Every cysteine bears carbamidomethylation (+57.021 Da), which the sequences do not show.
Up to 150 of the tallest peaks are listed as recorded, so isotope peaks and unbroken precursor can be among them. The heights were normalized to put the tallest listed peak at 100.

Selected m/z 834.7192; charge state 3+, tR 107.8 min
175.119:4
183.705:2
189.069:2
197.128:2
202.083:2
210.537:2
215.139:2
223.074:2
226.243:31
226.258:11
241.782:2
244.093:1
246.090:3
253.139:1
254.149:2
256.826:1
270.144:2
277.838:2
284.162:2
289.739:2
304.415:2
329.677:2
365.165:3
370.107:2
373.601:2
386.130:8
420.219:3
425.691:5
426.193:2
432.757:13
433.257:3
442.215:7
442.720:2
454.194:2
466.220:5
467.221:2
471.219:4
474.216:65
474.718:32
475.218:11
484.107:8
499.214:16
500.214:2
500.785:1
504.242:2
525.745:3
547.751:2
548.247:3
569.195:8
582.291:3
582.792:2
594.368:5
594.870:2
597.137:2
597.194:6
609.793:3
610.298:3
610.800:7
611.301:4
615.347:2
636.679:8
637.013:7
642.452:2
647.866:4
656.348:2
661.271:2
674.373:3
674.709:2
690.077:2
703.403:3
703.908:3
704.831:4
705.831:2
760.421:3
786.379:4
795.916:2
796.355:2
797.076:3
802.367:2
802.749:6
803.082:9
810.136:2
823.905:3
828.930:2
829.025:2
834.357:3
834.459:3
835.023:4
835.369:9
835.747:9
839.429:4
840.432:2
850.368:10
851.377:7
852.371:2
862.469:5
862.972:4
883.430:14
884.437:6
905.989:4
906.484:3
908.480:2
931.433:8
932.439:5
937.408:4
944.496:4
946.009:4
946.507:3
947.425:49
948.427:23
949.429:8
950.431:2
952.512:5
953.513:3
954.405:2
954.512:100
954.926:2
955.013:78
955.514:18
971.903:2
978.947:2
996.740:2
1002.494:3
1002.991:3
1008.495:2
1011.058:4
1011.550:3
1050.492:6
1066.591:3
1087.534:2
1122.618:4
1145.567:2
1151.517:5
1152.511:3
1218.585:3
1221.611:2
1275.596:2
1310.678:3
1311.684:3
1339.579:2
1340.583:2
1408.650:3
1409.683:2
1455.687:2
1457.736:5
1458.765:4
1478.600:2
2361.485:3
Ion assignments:
175.119	y1 +R
420.219	y4 +STG
850.368	y8
425.691	y8++
947.425	y9 +P
474.216	y9++
547.751	y10++ +F
1151.517	y11 +G
1339.579	y13 +GM
215.139	b2 +LT
937.408	b9
1050.492	b10 +L
1408.650	b14
786.379	y8-CH4SO
883.430	y9-CH4SO
442.215	y9-CH4SO++
197.128	b2-H2O
284.162	b3-H3PO4
839.429	b9-H3PO4
952.512	b10-H3PO4
1145.567	b11-H2O
1122.618	b12-H3PO4
1310.678	b14-H3PO4
1457.736	b15-H3PO4
246.090	int GMG
426.193	y8++ isotope
442.720	y9-CH4SO++ isotope
474.718	y9++ isotope
475.218	y9++ 2nd isotope
548.247	y10++ isotope
840.432	b9-H3PO4 isotope
851.377	y8 isotope
884.437	y9-CH4SO isotope
948.427	y9 isotope
949.429	y9 2nd isotope
950.431	y9 3rd isotope
953.513	b10-H3PO4 isotope
1152.511	y11 isotope
1311.684	b14-H3PO4 isotope
1340.583	y13 isotope
Peptide: LTS(+79.97)PVSSGQLLGMGFPPGM(+15.99)ESTGR
Assignment confidence: 80%
Alternatives: LTSPVSS(+79.97)GQLLGMGFPPGM(+15.99)ESTGR, probability 15%
Same sequence; the site is what is uncertain.

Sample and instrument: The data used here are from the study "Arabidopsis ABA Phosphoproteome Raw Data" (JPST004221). Sample organism: Arabidopsis thaliana. The study tracks how the Arabidopsis phosphoproteome responds to abscisic acid over time in shoots and roots. Two-week-old wild-type Col-0 seedlings were treated with 50 µM ABA for 0, 15, 30 and 90 min, with three independent biological replicates per condition. Experimental condition: strain: Col-0; genotype: wild type; material: shoot; treatment: abscisic acid (ABA); dose: 50 µM; time: 90 min; extract: phosphopeptide enrichment (HAMMOC). Protein digestion was performed with trypsin. These are HCD spectra acquired on Q Exactive.